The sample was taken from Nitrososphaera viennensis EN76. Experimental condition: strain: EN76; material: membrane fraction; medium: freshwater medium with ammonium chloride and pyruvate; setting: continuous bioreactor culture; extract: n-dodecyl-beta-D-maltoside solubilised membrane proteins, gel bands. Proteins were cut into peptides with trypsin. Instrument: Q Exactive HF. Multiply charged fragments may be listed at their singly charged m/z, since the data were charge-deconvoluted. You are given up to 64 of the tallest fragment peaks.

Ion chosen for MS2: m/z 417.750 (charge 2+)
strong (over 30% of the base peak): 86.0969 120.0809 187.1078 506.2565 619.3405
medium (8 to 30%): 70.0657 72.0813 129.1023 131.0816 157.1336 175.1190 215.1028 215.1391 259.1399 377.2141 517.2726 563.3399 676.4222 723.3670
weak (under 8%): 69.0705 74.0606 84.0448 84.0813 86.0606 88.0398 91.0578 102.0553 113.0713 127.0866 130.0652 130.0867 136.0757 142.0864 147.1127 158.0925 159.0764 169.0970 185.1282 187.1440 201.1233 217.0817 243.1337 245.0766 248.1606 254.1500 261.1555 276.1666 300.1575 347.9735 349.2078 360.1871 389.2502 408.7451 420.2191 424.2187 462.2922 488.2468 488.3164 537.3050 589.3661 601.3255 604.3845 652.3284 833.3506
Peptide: GTITLTTK 0.95
Formula: C36H67N9O13
Monoisotopic mass: 833.4858 Da
Intensity explained: 29%
Organism: Nitrososphaera viennensis
Cleavage: one end was not made by the enzyme
Stretches of unproven order: G1-T2
Peak annotations: imm L/I (86.0969); y5 (563.3399); y1-H2O (129.1023); a2 (131.0816); y6 (676.4222); y3 (349.2078); b2 (159.0764); imm K-NH3 (84.0813); imm T (74.0606); y4 (462.2922); y1 (147.1127); y2 (248.1606); b3-H2O (254.1500); precursor-H2O^2 (408.7451); y1-NH3 (130.0867)